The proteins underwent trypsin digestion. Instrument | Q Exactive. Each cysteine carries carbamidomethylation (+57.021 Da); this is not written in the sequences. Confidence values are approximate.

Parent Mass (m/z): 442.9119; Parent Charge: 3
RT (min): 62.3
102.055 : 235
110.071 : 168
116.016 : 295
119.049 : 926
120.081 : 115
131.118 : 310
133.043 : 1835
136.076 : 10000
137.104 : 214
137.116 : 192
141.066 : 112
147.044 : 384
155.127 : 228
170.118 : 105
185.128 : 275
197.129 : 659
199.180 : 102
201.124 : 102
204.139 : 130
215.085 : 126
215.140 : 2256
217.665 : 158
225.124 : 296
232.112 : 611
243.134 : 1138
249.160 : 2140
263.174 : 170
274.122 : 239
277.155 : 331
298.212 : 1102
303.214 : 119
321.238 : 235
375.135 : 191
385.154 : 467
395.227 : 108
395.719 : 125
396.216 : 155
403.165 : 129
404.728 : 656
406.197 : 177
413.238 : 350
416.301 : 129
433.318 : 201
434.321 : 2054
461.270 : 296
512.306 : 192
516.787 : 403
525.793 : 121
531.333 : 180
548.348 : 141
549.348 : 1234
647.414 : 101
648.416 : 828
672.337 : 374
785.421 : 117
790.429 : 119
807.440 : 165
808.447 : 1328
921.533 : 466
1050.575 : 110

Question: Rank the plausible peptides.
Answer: YLELCVDLR[Label:13C(6)15N(4)]K[Label:13C(6)15N(2)]
P(correct): 0.99

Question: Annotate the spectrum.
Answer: 136.076: immonium Y; 215.140: LE-CO internal; 249.160: a2; 434.321: y3; 133.043: immonium C(cam); 808.447: y6; 549.348: y4; 243.134: LE internal; 648.416: y5; 404.728: y6²⁺; 385.154: ELC-H2O internal; 921.533: y7; 516.787: y8-H2O²⁺; 277.155: b2; 461.270: y7²⁺; 225.124: LE-H2O internal; 274.122: LC internal; 321.238: y2; 102.055: immonium E; 155.127: y1; 137.116: y1-H2O; 375.135: CVD internal; 531.333: y4-H2O; 406.197: b3; 217.665: y3²⁺; 396.216: y6-NH3²⁺; 403.165: ELC internal; 395.719: y6-H2O²⁺; 525.793: y8²⁺; 1050.575: y8; 395.227: DLR[Label:13C(6)15N(4)] internal

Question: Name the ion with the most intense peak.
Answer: The ion immonium Y accounts for m/z 136.076: the immonium ion of tyrosine.

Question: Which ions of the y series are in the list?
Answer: y1, y2, y3, y4, y5, y6, y7 and y8.

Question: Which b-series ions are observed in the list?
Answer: b2 and b3.